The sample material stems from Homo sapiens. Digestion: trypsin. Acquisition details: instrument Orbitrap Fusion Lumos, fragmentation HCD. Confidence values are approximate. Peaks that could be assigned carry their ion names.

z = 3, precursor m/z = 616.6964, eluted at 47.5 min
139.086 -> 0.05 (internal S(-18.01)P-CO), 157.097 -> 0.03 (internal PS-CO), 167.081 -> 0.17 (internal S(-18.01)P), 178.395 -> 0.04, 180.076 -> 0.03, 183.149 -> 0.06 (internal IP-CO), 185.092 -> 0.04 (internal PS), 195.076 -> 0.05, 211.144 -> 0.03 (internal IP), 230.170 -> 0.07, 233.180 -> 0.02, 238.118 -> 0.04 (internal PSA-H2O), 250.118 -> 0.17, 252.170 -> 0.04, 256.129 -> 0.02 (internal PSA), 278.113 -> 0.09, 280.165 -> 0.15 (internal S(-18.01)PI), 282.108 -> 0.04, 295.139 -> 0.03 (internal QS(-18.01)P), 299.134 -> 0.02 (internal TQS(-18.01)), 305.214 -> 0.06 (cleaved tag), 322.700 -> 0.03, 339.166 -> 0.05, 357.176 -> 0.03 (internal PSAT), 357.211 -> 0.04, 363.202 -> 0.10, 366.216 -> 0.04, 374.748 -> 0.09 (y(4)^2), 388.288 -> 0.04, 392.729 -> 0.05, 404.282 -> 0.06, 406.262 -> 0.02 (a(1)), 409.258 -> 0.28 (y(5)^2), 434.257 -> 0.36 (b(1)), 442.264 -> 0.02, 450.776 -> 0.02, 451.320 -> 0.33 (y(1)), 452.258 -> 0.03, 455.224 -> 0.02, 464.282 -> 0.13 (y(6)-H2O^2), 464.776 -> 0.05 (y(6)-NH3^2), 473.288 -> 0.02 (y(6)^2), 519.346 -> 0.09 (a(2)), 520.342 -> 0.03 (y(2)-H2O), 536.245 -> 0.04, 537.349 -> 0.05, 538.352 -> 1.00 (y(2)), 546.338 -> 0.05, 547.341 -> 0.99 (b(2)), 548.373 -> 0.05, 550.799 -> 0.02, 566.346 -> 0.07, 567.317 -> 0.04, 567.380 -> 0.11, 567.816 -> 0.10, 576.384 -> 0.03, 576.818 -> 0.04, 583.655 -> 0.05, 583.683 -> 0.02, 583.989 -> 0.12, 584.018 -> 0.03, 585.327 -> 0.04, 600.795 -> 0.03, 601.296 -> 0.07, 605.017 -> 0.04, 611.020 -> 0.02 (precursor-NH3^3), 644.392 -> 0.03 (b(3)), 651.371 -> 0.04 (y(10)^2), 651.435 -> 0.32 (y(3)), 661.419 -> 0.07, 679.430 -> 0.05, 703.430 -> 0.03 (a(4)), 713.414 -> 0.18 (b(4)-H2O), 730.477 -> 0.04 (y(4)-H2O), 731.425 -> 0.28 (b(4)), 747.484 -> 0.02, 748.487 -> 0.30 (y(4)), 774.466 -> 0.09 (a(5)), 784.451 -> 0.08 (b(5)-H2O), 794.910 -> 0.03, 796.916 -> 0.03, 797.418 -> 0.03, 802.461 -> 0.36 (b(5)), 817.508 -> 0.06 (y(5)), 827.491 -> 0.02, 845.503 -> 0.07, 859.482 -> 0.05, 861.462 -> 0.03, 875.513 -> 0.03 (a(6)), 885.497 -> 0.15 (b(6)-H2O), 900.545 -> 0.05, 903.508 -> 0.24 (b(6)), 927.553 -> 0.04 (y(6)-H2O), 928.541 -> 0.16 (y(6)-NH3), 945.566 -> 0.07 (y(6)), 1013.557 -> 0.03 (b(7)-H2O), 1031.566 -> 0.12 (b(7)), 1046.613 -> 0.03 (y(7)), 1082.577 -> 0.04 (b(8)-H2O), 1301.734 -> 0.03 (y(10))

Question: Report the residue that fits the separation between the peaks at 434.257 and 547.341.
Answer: The difference is 113.084, which corresponds to leucine or isoleucine (L/I), residue mass 113.084.

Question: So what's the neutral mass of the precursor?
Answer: The value is 1847.067 Da, the product of (m/z − 1.00728) and 3.

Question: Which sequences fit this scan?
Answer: (+304.21)-EIPSATQS(-18.01)PISK(+304.21)
Conf.: very likely, 90%

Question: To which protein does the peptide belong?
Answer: Myb-binding protein 1A (MYBBP1A, Q9BQG0), residues 1156 to 1167.